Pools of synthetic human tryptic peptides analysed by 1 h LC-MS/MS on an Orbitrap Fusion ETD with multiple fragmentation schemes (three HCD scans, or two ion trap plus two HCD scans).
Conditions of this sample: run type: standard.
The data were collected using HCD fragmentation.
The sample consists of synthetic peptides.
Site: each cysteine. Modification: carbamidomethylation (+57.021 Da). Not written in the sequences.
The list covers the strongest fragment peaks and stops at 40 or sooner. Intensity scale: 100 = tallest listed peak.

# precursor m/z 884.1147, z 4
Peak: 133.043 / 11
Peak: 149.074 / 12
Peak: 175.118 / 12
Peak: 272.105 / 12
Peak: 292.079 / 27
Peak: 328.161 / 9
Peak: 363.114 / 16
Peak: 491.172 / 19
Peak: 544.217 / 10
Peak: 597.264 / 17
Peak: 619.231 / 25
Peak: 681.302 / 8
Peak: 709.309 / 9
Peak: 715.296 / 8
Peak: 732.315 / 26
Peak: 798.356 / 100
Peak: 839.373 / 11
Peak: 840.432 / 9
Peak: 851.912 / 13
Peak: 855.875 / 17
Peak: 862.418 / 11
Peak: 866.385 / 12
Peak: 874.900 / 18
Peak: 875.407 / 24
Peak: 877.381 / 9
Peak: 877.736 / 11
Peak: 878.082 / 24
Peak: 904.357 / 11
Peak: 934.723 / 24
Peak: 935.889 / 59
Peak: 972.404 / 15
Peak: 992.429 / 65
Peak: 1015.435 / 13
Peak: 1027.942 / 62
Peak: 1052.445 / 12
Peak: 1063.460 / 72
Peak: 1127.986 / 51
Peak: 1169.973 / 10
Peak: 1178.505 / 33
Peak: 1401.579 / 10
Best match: MCAQQLGDNCTEAAICDPHRGLYCDYSGDR
Confidence: confident, 99%
Modifications: only the fixed ones
Cleavages seen: 17 of 29
Observed mass: 3532.430 Da
Stretches of unproven order: M1-C2, G7-D8, N9-C10, P18-H19, R20-D25, Y26-D29
Explained peaks:
Peak: 133.043 / 11 <imm. C(cam)>
Peak: 149.074 / 12 <none>
Peak: 175.118 / 12 <y1>
Peak: 272.105 / 12 <none>
Peak: 292.079 / 27 <b2>
Peak: 328.161 / 9 <internal AQQ>
Peak: 363.114 / 16 <b3>
Peak: 491.172 / 19 <b4>
Peak: 544.217 / 10 <none>
Peak: 597.264 / 17 <y5>
Peak: 619.231 / 25 <b5>
Peak: 681.302 / 8 <y11^2+>
Peak: 709.309 / 9 <y18^3+>
Peak: 715.296 / 8 <b6-NH3>
Peak: 732.315 / 26 <b6>
Peak: 798.356 / 100 <y13^2+>
Peak: 839.373 / 11 <none>
Peak: 840.432 / 9 <none>
Peak: 851.912 / 13 <none>
Peak: 855.875 / 17 <y14^2+>
Peak: 862.418 / 11 <none>
Peak: 866.385 / 12 <none>
Peak: 874.900 / 18 <none>
Peak: 875.407 / 24 <none>
Peak: 877.381 / 9 <y22^3+>
Peak: 877.736 / 11 <none>
Peak: 878.082 / 24 <none>
Peak: 904.357 / 11 <b8>
Peak: 934.723 / 24 <y24^3+>
Peak: 935.889 / 59 <y15^2+>
Peak: 972.404 / 15 <y25^3+>
Peak: 992.429 / 65 <y16^2+>
Peak: 1015.435 / 13 <none>
Peak: 1027.942 / 62 <y17^2+>
Peak: 1052.445 / 12 <none>
Peak: 1063.460 / 72 <y18^2+>
Peak: 1127.986 / 51 <y19^2+>
Peak: 1169.973 / 10 <y20-NH3^2+>
Peak: 1178.505 / 33 <y20^2+>
Peak: 1401.579 / 10 <y24^2+>